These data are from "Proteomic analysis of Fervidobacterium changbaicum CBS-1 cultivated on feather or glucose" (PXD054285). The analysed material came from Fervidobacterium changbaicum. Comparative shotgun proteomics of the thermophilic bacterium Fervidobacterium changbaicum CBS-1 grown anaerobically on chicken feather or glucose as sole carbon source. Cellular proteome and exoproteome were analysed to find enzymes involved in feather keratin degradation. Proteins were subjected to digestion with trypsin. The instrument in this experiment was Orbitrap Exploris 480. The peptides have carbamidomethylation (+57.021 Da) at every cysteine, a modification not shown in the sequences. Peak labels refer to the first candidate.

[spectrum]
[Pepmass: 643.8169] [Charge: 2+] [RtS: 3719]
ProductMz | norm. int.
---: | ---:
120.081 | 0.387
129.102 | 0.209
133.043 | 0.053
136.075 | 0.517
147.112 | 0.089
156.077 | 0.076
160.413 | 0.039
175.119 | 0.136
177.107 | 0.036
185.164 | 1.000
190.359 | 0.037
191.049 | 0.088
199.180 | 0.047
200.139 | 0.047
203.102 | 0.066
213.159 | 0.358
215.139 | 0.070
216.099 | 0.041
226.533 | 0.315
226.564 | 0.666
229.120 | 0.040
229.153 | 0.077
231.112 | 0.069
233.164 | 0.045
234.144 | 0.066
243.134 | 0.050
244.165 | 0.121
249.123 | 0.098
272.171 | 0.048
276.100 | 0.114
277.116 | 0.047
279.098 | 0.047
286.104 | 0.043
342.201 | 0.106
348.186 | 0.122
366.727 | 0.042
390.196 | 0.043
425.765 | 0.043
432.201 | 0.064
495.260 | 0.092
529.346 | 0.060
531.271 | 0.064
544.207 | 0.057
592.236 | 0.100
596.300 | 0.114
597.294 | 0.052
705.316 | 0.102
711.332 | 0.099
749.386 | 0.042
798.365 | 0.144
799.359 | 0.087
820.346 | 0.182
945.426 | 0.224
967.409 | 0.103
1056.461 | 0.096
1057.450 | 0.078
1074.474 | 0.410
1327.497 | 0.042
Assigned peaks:
ion	m/z
y(1) +K	147.112
y(2) +S	234.144
y(3) +N	348.186
y(4) +F	495.260
y(5) +T	596.300
y(6) +D	711.332
y(7) +S	798.365
y(8) +F	945.426
y(9) +E	1074.474
b(2) +VI	213.159
b(3) +E	342.201
y(1)-H2O	129.102
y(9)-H2O	1056.461
y(9)-NH3	1057.450
a(2)	185.164
internal-IE-CO	215.139
internal-TF-H2O	231.112
internal-IE	243.134
internal-TF	249.123
internal-EF	277.116
imm(F)	120.081
Proposed sequence: VIEFSDTFNSK
P(correct): 99%
PTMs: none; Elemental formula: C58H87N13O20; Calculated mass: 1285.6190 Da; Intensity explained: 51%; Protein's organism: Fervidobacterium changbaicum